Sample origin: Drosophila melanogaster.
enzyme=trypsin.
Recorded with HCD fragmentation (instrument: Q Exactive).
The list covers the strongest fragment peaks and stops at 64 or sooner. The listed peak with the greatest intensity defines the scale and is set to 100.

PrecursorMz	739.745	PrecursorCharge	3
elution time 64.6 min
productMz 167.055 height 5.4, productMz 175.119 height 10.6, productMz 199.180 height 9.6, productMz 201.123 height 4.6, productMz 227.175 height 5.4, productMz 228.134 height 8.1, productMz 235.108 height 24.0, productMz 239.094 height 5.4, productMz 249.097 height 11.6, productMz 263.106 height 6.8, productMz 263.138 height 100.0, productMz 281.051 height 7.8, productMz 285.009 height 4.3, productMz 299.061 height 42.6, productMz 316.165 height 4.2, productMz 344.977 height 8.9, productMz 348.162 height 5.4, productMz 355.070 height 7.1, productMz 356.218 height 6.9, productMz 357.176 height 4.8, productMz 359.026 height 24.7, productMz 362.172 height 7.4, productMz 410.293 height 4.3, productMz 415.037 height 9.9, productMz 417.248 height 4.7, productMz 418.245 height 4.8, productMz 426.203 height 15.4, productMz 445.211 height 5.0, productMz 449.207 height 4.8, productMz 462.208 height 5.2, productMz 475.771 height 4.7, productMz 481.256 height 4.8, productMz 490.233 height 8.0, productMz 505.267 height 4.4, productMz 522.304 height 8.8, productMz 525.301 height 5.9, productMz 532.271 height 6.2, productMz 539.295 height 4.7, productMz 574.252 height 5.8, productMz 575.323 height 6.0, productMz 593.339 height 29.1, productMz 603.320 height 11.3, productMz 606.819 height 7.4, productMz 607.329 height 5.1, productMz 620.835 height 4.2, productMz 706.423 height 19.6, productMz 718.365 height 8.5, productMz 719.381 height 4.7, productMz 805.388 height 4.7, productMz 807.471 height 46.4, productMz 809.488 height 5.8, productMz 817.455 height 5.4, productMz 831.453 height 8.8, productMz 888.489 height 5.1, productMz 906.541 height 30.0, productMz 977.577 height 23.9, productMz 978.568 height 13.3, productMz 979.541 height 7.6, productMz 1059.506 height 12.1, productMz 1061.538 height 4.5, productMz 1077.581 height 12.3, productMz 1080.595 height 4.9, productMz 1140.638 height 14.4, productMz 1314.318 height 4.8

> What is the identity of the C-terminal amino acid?
Arginine, i.e. R.

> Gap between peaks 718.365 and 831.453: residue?
The difference is 113.088, which corresponds to leucine or isoleucine (L/I), residue mass 113.084.

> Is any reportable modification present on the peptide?
Yes (cyclisation to pyroglutamate on the N-terminus).

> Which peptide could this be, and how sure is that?
(pyro)-QHVNKQLFVYAVTIASLFR
Confidence: 99%
Runners-up: none

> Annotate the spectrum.
y1 at 175.119, b2 at 249.097, b3 at 348.162, y3-NH3 at 418.245, b4 at 462.208, y4 at 522.304, b9++ at 539.295, y5 at 593.339, y6 at 706.423, b6 at 718.365, y7 at 807.471, b7 at 831.453, y8 at 906.541, y9 at 977.577, b9 at 1077.581, y10 at 1140.638

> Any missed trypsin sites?
Count: 1. Location: after K5.

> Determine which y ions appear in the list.
y1, y4, y5, y6, y7, y8, y9 and y10.